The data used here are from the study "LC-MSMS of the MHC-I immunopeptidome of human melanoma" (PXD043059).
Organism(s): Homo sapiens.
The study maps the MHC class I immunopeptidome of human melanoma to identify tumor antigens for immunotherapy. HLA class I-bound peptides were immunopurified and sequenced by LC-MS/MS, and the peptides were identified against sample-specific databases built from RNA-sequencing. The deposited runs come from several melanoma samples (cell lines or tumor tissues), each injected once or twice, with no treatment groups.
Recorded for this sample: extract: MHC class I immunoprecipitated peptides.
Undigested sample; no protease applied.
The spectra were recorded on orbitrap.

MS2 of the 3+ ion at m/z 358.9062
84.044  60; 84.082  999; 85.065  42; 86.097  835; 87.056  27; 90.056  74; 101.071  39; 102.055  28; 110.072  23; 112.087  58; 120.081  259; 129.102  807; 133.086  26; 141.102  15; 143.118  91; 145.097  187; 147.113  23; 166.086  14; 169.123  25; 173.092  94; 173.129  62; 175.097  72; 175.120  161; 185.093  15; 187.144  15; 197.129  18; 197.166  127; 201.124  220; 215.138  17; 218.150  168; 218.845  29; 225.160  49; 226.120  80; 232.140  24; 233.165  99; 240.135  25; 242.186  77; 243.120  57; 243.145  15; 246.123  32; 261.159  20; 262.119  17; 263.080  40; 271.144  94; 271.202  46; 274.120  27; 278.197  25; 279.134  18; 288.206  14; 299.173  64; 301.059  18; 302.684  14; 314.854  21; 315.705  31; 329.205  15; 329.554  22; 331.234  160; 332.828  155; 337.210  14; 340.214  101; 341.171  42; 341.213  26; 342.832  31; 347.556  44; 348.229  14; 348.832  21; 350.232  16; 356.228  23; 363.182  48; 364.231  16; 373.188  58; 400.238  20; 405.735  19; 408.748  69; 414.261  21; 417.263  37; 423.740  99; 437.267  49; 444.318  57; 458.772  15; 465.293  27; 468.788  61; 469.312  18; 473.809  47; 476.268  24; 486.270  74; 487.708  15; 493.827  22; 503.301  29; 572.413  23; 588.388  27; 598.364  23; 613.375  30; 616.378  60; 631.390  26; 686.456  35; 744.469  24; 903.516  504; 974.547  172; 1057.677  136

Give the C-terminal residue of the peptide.
A (alanine).

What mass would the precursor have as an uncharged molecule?
The m/z less the proton mass (1.00728), all multiplied by 3, is 1073.697 Da.

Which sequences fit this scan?
1) KLFNKILKA (0.99)

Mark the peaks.
  90.056 y1 +A
  218.150 y2 +K
  331.234 y3 +L
  444.318 y4 +I
  572.413 y5 +K
  686.456 y6 +N
  417.263 y7(2+) +F
  473.809 y8(2+) +L
  242.186 b2 +KL
  503.301 b4 +FN
  631.390 b5 +K
  744.469 b6 +I
  201.124 y2-17
  278.197 y5-17(2+)
  408.748 y7-17(2+)
  465.293 y8-17(2+)
  225.160 b2-17
  486.270 b4-17
  243.145 b4-18(2+)
  613.375 b5-18
  364.231 b6-17(2+)
  356.228 int. NKI
  469.312 int. NKIL
  84.082 imm K-17
  86.097 imm L/I
  87.056 imm N
  120.081 imm F

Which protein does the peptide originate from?
KAT8 regulatory NSL complex subunit 3 (KANSL3, Q9P2N6), residues 138 to 146.